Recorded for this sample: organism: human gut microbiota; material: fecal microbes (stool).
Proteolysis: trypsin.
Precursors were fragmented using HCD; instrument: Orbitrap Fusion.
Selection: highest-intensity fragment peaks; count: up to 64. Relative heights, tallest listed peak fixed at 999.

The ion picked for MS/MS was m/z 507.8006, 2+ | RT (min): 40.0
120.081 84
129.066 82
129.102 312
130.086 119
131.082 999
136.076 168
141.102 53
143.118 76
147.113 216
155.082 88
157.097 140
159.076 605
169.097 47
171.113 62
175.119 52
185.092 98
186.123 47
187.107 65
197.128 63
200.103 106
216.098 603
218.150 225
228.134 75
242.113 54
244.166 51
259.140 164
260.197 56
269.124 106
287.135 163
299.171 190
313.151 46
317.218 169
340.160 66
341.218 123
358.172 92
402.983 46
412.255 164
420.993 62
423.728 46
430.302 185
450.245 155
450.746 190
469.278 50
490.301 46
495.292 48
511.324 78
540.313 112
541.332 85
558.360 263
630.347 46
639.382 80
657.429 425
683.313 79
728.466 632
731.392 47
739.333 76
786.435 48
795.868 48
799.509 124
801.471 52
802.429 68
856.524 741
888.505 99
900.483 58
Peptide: SAGAAVQLVAK [firm]
Elemental formula: C44H79N13O14; Monoisotopic mass: 1013.5869 Da; Precursor error: -0.3 ppm; Explained intensity: 73%; Measured neutral mass: 1013.587 Da; Residues the ladder does not order: S1-A2
Fragment annotation: 131.082 [a2], 856.524 [y9], 728.466 [y7], 159.076 [b2], 216.098 [b3], 657.429 [y6], 129.102 [y1-H2O], 558.360 [y5], 218.150 [y2], 147.113 [y1], 299.171 [internal AVQ], 430.302 [y4], 317.218 [y3], 259.140 [a4], 412.255 [internal AVQL], 287.135 [b4], 799.509 [y8], 341.218 [internal VQL], 130.086 [y1-NH3], 269.124 [b4-H2O], 200.103 [internal AGA], 358.172 [b5], 541.332 [y5-NH3], 129.066 [internal AG], 143.118 [internal AV-CO], 228.134 [internal VQ], 340.160 [b5-H2O], 171.113 [internal AV]